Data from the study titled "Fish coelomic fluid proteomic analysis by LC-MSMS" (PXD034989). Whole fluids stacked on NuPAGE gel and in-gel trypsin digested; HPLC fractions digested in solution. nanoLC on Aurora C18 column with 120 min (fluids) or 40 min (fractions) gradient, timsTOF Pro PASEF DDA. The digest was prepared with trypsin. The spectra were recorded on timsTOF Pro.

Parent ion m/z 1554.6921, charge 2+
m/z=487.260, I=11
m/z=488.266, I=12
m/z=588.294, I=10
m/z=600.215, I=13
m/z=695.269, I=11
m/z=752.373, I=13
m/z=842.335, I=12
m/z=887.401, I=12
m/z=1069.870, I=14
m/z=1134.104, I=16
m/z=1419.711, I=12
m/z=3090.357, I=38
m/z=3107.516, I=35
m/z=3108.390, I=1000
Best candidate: SM[Oxidation]MLDFTPPEVSEDC[Carbamidomethyl]LYLNVYTPSQR
Conf.: speculative, 30%
Could also be: SMM[Oxidation]LDFTPPEVSEDC[Carbamidomethyl]LYLNVYTPSQR - speculative, 30%
Too few site-determining ions to place the modification firmly.
Peaks accounted for (first sequence): 487.260 y4; 842.335 b7; 3108.390 p